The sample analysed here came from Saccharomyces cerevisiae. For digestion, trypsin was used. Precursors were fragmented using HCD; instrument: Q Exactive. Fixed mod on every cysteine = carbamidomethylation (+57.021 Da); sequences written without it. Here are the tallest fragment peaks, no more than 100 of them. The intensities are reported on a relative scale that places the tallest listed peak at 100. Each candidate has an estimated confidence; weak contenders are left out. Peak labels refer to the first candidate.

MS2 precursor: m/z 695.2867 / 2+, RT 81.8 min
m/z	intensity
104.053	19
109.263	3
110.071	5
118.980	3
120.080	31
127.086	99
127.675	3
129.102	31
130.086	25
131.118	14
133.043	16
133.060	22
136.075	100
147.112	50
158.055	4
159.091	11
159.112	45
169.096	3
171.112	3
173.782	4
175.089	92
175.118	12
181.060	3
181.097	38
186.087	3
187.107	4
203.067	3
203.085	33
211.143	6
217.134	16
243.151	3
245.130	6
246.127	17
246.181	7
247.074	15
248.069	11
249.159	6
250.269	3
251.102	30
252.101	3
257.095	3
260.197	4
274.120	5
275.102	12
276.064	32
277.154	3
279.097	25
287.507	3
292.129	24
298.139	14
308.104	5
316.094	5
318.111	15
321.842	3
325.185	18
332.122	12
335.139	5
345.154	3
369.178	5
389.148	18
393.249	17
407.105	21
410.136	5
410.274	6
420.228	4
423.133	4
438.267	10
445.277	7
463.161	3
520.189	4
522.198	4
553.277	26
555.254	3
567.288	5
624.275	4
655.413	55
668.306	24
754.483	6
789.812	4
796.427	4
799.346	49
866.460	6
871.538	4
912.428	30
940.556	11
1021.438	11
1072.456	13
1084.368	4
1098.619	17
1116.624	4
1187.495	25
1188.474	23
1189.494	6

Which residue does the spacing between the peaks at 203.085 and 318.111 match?
gap=115.026; residue=aspartate (D); residue mass=115.027

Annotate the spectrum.
147.112,y1 +K
246.181,y2 +V
393.249,y3 +F
553.277,y4 +C
668.306,y5 +D
799.346,y6 +M
912.428,y7 +L
1072.456,y8 +C
1187.495,y9 +D
203.085,b2 +AM
318.111,b3 +D
129.102,y1-H2O
130.086,y1-NH3
175.089,a2
389.148,internal-DCL
407.105,internal-MDC
423.133,internal-DCF
520.189,internal-MDCL
522.198,internal-DCFV
104.053,imm. M
120.080,imm. F
133.043,imm. C(cam)

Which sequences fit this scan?
AMDCLMDCFVK
Assignment confidence: 99%
Runners-up: none